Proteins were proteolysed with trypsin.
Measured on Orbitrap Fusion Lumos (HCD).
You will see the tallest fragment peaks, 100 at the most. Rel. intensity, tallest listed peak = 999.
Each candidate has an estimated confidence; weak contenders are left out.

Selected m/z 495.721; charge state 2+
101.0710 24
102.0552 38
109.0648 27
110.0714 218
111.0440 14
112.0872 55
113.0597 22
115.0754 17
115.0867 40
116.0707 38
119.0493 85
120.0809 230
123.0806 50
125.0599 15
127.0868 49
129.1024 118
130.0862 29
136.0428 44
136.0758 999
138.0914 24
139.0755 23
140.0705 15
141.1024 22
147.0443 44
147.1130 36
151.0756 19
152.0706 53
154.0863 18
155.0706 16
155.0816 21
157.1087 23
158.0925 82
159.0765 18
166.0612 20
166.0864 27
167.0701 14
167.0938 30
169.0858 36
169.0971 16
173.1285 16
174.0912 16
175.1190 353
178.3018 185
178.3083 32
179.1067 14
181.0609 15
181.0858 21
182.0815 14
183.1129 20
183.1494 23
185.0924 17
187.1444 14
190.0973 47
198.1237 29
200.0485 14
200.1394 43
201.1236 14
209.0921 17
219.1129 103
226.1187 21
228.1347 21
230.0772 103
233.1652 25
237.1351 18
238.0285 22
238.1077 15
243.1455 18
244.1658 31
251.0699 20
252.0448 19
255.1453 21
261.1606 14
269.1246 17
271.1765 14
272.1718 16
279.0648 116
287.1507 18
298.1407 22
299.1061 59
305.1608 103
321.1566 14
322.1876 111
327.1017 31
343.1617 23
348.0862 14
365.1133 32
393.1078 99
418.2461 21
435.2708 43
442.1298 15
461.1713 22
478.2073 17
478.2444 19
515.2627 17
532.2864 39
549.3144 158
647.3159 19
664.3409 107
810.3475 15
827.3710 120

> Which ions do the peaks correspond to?
136.0758 imm Y; 175.1190 y1; 120.0809 imm F; 549.3144 y4; 827.3710 y6; 279.0648 int(M(diox)D); 322.1876 y2; 664.3409 y5; 305.1608 y2-NH3; 230.0772 int(DN); 393.1078 int(M(diox)DN); 158.0925 y1-NH3; 299.1061 a2; 112.0872 imm R-NH3; 200.1394 int(NI-CO); 435.2708 y3; 532.2864 y4-NH3; 327.1017 b2; 233.1652 int(IF-CO); 343.1617 int(DNI); 157.1087 y1-H2O; 228.1347 int(NI); 418.2461 y3-NH3; 251.0699 int(M(diox)D-CO); 647.3159 y5-NH3; 442.1298 b3; 810.3475 y6-NH3; 261.1606 int(IF)

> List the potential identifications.
YM(diox)DNIFR
Assignment confidence: good

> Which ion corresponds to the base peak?
Identity of m/z 136.0758: imm Y - the immonium ion of tyrosine.

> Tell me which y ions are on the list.
y1, y2, y3, y4, y5 and y6.

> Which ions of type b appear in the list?
b2 and b3.

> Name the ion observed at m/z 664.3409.
At m/z 664.3409 the ion is y5, which denotes the last 5 residues (DNIFR), charge 1+.